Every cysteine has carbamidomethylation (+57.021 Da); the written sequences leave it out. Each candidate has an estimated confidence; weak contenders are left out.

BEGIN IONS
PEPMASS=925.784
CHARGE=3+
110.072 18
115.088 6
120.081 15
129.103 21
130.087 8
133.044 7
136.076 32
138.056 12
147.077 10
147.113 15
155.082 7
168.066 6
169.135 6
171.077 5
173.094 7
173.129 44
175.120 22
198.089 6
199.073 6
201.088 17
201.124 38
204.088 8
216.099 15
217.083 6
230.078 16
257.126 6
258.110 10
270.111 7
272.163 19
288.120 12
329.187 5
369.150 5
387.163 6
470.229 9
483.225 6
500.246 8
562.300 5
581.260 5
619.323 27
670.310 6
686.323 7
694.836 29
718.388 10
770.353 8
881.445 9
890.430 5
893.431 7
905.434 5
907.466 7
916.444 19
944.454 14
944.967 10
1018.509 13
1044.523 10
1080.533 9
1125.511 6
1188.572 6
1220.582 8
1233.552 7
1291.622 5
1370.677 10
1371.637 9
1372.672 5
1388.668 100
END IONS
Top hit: SLAESEASLGNTNIPASDHYVGPNGFK
Probability correct: 0.99
Matched intensity: 69% | Cleavages seen: 13 of 26 | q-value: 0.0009 | Neutral mass: 2774.330 Da | Peptide ends: one end was not made by the enzyme | Residues whose order the peaks leave open: S1-L2, E4-A7, S8-L9, G10-I14, S17-D18, P23-F26
Annotated peaks: 110.072 -> Imm-H, 120.081 -> Imm-F, 129.103 -> y1-H2O, 130.087 -> y1-NH3, 136.076 -> Imm-Y, 147.113 -> y1, 155.082 -> int(GP), 173.094 -> int(AE-CO), 173.129 -> a2, 198.089 -> int(NT-H2O), 199.073 -> int(ES-H2O), 201.088 -> int(AE), 201.124 -> b2, 216.099 -> int(NT), 217.083 -> int(ES), 270.111 -> int(AES-H2O), 272.163 -> b3, 288.120 -> int(AES), 387.163 -> int(GNTN), 470.229 -> b5-H2O, 562.300 -> y5, 619.323 -> y6, 670.310 -> b7-H2O, 686.323 -> y13-NH3²⁺, 694.836 -> y13²⁺, 718.388 -> y7, 881.445 -> y8, 944.454 -> y18²⁺, 1018.509 -> y9, 1044.523 -> y20²⁺, 1220.582 -> y11, 1291.622 -> y12, 1371.637 -> y13-NH3, 1388.668 -> y13

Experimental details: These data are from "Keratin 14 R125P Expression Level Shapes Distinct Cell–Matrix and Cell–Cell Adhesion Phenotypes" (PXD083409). The sample was sourced from Homo sapiens. Proteins were subjected to digestion with trypsin. Instrument | Q Exactive HF.